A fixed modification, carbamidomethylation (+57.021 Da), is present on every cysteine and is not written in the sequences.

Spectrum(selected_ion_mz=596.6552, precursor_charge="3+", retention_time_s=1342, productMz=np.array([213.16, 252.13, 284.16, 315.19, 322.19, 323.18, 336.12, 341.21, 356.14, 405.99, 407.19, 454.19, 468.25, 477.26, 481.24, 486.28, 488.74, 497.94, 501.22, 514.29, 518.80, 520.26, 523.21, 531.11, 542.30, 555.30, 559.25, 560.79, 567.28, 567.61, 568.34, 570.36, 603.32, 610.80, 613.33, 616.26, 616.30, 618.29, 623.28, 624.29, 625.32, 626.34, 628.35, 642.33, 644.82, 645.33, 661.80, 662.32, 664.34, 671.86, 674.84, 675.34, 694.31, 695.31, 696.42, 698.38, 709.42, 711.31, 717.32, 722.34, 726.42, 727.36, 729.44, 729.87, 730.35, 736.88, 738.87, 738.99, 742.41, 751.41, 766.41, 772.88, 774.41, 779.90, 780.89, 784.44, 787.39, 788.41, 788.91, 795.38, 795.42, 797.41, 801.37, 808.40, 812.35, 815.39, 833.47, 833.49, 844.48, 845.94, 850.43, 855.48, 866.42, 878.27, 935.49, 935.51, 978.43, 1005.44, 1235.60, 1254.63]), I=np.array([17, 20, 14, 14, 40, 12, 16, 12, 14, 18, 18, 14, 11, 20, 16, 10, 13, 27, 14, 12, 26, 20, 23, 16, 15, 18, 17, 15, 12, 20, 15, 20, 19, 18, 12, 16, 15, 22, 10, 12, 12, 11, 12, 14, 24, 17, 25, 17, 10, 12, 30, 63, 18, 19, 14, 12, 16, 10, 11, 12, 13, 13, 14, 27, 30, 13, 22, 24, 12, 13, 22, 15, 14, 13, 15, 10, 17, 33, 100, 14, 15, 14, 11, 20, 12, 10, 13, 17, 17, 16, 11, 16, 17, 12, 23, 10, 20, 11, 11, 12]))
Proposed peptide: LVVQIDNAKLAADDFR
Confidence: 0.99
Molecular formula: C79H130N22O25; Calculated monoisotopic mass: 1786.9577 Da; Bond coverage: 9 of 15; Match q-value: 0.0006; Neutral mass: 1786.944 Da
Ion assignments: y_2 322.19 | y_5 623.28 | y_6 694.31 | y_8 935.49 | y_8(2+) 468.25 | y_10(2+) 560.79 | y_11 1235.60 | y_11(2+) 618.29 | y_12(2+) 674.84 | y_13(2+) 738.87 | y_14(2+) 788.41 | b_2 213.16 | y_13-H2O(2+) 729.87 | y_13-NH3(2+) 730.35 | y_14-NH3(2+) 779.90

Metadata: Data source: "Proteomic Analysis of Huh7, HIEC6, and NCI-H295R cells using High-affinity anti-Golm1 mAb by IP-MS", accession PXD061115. Organism of origin: Homo sapiens. The sample: strain: HIEC-6; treatment: control IgG pull-down; extract: immunoprecipitation. Proteins were subjected to digestion with trypsin. Instrument: Bruker Daltonics timsTOF series.